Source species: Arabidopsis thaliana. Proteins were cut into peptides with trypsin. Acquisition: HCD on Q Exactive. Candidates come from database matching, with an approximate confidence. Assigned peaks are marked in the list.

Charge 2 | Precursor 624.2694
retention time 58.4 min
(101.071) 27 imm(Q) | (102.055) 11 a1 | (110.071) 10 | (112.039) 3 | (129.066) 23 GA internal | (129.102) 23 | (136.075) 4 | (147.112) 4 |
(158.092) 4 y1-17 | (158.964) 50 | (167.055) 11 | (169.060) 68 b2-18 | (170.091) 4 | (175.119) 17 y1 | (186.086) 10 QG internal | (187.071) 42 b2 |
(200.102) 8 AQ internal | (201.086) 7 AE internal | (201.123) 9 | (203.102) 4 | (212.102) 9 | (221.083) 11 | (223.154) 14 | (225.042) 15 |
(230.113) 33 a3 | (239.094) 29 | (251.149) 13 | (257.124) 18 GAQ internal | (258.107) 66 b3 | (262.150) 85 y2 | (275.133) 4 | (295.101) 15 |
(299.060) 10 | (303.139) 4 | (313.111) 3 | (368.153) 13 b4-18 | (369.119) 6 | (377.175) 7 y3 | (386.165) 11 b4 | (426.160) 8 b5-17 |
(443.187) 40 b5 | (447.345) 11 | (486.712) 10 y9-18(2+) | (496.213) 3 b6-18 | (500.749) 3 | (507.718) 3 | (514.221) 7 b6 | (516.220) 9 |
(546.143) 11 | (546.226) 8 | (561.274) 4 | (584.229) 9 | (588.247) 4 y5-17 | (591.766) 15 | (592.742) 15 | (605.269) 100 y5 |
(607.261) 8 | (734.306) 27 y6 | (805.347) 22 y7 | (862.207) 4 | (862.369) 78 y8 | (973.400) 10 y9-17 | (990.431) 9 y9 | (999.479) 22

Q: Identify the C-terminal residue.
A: It is arginine (R).

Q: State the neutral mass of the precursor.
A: The value is 1246.524 Da, the product of (m/z − 1.00728) and 2.

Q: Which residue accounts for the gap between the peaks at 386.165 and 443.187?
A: The peaks are 57.022 apart, matching glycine (G) with residue mass 57.021.

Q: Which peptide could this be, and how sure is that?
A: [Acetyl]-SGAQGAEPMDSR
Estimated probability: 99%

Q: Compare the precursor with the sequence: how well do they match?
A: The deviation from the calculated m/z of 624.2697 is -0.5 ppm.

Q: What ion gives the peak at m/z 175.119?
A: The peak at m/z 175.119 is the ion y1, which here means the last residue (R), charge 1+.

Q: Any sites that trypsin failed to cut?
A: Count: 0.

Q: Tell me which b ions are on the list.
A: b2, b3, b4, b5 and b6.